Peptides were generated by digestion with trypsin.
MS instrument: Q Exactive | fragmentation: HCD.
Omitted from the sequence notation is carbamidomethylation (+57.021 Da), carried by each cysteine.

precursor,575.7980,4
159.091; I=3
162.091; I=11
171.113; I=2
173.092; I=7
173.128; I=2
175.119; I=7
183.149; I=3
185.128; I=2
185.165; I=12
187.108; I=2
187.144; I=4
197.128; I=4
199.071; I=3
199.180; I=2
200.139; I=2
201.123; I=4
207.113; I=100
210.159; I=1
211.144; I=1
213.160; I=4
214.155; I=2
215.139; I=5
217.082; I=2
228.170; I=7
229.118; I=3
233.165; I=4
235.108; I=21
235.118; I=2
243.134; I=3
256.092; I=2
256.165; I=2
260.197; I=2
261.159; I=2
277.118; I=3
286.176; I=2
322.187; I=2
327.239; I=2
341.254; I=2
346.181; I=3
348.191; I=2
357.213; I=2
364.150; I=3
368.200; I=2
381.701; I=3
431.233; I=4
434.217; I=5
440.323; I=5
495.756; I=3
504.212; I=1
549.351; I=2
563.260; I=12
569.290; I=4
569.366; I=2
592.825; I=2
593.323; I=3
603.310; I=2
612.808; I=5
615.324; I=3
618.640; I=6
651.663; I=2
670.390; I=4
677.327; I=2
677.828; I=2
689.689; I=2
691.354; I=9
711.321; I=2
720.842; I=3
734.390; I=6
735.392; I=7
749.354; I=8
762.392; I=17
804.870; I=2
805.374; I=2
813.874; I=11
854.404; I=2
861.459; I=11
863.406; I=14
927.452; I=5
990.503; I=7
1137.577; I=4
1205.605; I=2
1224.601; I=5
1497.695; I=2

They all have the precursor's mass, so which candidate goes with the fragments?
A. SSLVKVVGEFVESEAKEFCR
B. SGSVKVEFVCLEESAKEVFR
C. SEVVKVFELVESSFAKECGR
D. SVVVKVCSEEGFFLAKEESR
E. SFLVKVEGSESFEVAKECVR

Best fit: E
b and y ions matched in the spectrum: 1 for A, 2 for B, 3 for C, 3 for D and 26 for E.

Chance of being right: 0.99
Assigned peaks: VA internal at 171.113, y1 at 175.119, LV-CO internal at 185.165, SE-H2O internal at 199.071, AK internal at 200.139, VE-CO internal at 201.123, a2 at 207.113, LV internal at 213.160, SE internal at 217.082, VK internal at 228.170, VE internal at 229.118, FL-CO internal at 233.165, b2 at 235.108, FL internal at 261.159, FE internal at 277.118, VKV internal at 327.239, LVK internal at 341.254, y5²⁺ at 346.181, b3 at 348.191, KVE internal at 357.213, ESF internal at 364.150, y6²⁺ at 381.701, y7²⁺ at 431.233, y3 at 434.217, LVKV internal at 440.323, y8²⁺ at 495.756, y4 at 563.260, y9²⁺ at 569.290, y10²⁺ at 612.808, y16³⁺ at 618.640, y17³⁺ at 651.663, y11²⁺ at 677.327, y11²⁺ 13C at 677.828, y5 at 691.354, y12²⁺ at 720.842, y13²⁺ at 749.354, y6 at 762.392, y14-H2O²⁺ at 804.870, y14-H2O²⁺ 13C at 805.374, y14²⁺ at 813.874, y15-H2O²⁺ at 854.404, y7 at 861.459, y15²⁺ at 863.406, y16²⁺ at 927.452, y8 at 990.503, y9 at 1137.577, y10 at 1224.601, y13 at 1497.695